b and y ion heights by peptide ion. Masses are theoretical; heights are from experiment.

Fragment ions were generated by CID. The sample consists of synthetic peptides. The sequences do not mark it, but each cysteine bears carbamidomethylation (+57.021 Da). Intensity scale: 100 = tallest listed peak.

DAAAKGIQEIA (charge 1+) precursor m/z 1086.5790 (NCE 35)
329.146;4% [b4]
457.241;6% [b5]
514.262;10% [b6]
627.346;38% [b7]
755.405;15% [b8]
758.441;26% [y7]
829.478;16% [y8]
884.447;33% [b9]
900.515;11% [y9]
971.552;36% [y10]
997.531;100% [b10]

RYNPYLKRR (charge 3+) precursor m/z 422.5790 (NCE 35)
175.119;17% [y1]
230.161;2% [y3 2+]
266.137;2% [b4 2+]
286.703;2% [y4 2+]
331.220;2% [y2]
347.669;1% [b5 2+]
368.235;2% [y5 2+]
404.211;7% [b6 2+]
416.761;100% [y6 2+]
434.215;19% [b3]
459.315;7% [y3]
468.259;2% [b7 2+]
473.783;6% [y7 2+]
531.267;4% [b4]
546.309;33% [b8 2+]
555.314;42% [y8 2+]
572.399;4% [y4]
694.331;4% [b5]
807.415;2% [b6]
935.510;2% [b7]

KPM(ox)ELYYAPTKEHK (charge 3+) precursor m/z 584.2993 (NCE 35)
226.155;2% [b2]
284.172;10% [y2]
370.208;36% [y6 2+]
389.694;3% [b6 2+]
405.727;11% [y7 2+]
413.214;3% [y3]
471.225;9% [b7 2+]
487.259;6% [y8 2+]
502.233;3% [b4]
506.744;9% [b8 2+]
541.309;17% [y4]
555.270;3% [b9 2+]
568.790;4% [y9 2+]
615.317;9% [b5]
625.332;5% [y10 2+]
642.357;8% [y5]
669.842;3% [b11 2+]
689.854;2% [y11 2+]
734.363;48% [b12 2+]
739.410;75% [y6]
763.371;5% [y12 2+]
778.380;35% [b6]
802.893;100% [b13 2+]
810.447;12% [y7]
811.898;94% [y13 2+]
941.444;29% [b7]
973.510;3% [y8]
1012.481;30% [b8]

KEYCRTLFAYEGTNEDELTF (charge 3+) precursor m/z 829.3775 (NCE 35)
267.134;5% [y2]
380.218;1% [y3]
419.697;2% [b6 2+]
476.239;2% [b7 2+]
509.261;2% [y4]
549.774;5% [b8 2+]
581.239;1% [b4]
585.292;6% [b9 2+]
624.288;2% [y5]
666.824;13% [b10 2+]
731.345;13% [b11 2+]
737.340;7% [b5]
753.330;6% [y6]
759.856;11% [b12 2+]
810.380;13% [b13 2+]
867.373;5% [y7]
931.923;5% [b15 2+]
951.472;1% [b7]
953.447;2% [y16 2+]
968.421;1% [y8]
989.436;13% [b16 2+]
1025.442;3% [y9]
1033.462;2% [y17 2+]
1053.957;18% [b17 2+]
1098.540;1% [b8]
1110.499;100% [b18 2+]
1114.994;2% [y18 2+]
1154.485;3% [y10]
1161.023;60% [b19 2+]
1169.577;3% [b9]
1179.515;6% [y19 2+]
1317.548;2% [y11]

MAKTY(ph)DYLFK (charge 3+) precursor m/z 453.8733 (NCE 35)
203.085;2% [b2]
294.181;3% [y2]
331.180;1% [b3]
338.132;4% [b5 2+]
343.181;1% [y5 2+]
395.646;4% [b6 2+]
407.265;6% [y3]
432.228;7% [b4]
477.177;1% [b7 2+]
515.220;2% [y7 2+]
533.719;1% [b8 2+]
570.329;4% [y4]
579.268;16% [y8 2+]
614.786;100% [y9 2+]
685.356;3% [y5]
790.284;2% [b6]

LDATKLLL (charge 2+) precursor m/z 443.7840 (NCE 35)
132.102;7% [y1]
229.118;55% [b2]
243.686;2% [y4 2+]
245.186;10% [y2]
300.155;12% [b3]
321.695;1% [b6 2+]
329.729;5% [y6 2+]
358.270;4% [y3]
378.237;18% [b7 2+]
387.242;23% [y7 2+]
401.203;7% [b4]
486.365;10% [y4]
529.298;3% [b5]
587.413;23% [y5]
642.382;11% [b6]
658.450;100% [y6]
755.466;43% [b7]
773.477;24% [y7]

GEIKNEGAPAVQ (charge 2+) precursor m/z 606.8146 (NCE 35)
246.145;8% [y2]
300.155;1% [b3]
414.235;89% [y4]
428.250;2% [b4]
484.246;7% [b10 2+]
485.272;5% [y5]
513.783;5% [y10 2+]
533.780;20% [b11 2+]
542.293;8% [y6]
578.304;2% [y11 2+]
671.336;9% [y7]
728.357;5% [b7]
785.379;4% [y8]
799.394;100% [b8]
896.447;2% [b9]
913.474;5% [y9]
967.484;11% [b10]
1066.553;34% [b11]